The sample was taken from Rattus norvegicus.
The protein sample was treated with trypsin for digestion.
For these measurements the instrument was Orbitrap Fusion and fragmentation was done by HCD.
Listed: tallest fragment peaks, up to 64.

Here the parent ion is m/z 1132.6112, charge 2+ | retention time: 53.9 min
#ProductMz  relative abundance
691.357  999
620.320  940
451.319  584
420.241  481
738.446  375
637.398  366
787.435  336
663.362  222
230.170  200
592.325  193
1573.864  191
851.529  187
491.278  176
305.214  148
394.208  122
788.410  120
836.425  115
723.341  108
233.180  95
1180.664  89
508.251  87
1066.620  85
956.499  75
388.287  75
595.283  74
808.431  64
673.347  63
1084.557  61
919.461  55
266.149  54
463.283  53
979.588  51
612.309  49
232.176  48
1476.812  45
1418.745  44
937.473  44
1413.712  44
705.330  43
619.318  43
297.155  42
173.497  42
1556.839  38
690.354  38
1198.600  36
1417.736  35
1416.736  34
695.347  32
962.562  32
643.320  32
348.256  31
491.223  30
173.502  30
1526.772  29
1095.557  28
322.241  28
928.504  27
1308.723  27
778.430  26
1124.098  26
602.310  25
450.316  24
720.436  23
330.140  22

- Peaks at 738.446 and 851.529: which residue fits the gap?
  Observed 113.083, residue mass 113.084, matched to leucine or isoleucine (L/I).

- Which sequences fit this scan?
  [TMTpro]-DAEAPPAQNSQLTWK[TMTpro]
Est. probability: 99%

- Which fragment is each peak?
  {"y1": 451.319, "y2": 637.398, "y3": 738.446, "y4": 851.529, "y5": 979.588, "y6": 1066.620, "y7": 1180.664, "y8": 1308.723, "y10": 1476.812, "y11": 1573.864, "y11²⁺": 787.435, "b1": 420.241, "b2": 491.278, "b3": 620.320, "b4": 691.357, "b5": 788.410, "b7": 956.499, "b8": 1084.557, "b9": 1198.600, "b12": 1526.772, "y3-H2O": 720.436, "y5-NH3": 962.562, "y11-NH3": 1556.839, "y11-H2O²⁺": 778.430, "b3-H2O": 602.310, "b4-H2O": 673.347, "a2": 463.283, "a3": 592.325, "a4": 663.362, "a7": 928.504, "precursor-NH3²⁺": 1124.098, "APP internal": 266.149, "PAQ internal": 297.155, "QNS internal": 330.140, "PPAQ internal": 394.208, "PPAQN internal": 508.251, "PPAQNS internal": 595.283, "tag ion": 305.214}

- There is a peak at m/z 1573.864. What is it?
  The peak at m/z 1573.864 is y11: the last 11 residues (PPAQNSQLTWK), charge 1+.